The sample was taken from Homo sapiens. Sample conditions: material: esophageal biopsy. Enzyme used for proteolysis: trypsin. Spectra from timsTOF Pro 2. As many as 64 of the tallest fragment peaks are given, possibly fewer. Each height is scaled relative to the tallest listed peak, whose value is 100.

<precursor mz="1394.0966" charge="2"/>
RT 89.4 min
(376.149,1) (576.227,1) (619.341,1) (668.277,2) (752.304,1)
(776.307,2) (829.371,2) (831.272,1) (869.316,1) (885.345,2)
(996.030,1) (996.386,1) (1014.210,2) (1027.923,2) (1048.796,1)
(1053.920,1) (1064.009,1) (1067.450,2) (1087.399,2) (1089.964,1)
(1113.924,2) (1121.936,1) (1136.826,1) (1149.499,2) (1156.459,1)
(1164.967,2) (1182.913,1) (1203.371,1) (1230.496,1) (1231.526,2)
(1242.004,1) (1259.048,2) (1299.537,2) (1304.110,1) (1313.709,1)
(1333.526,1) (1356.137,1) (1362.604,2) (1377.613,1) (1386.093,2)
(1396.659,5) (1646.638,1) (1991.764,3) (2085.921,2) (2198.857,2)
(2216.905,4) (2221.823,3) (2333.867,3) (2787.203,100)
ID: M[Oxidation]VEYEEAQAYADDNSLLFM[Oxidation]ETSAK (prob. 60%)
Annotation: y7 829.371, b3 376.149, b8 996.386, b9 1067.450, b10 1230.496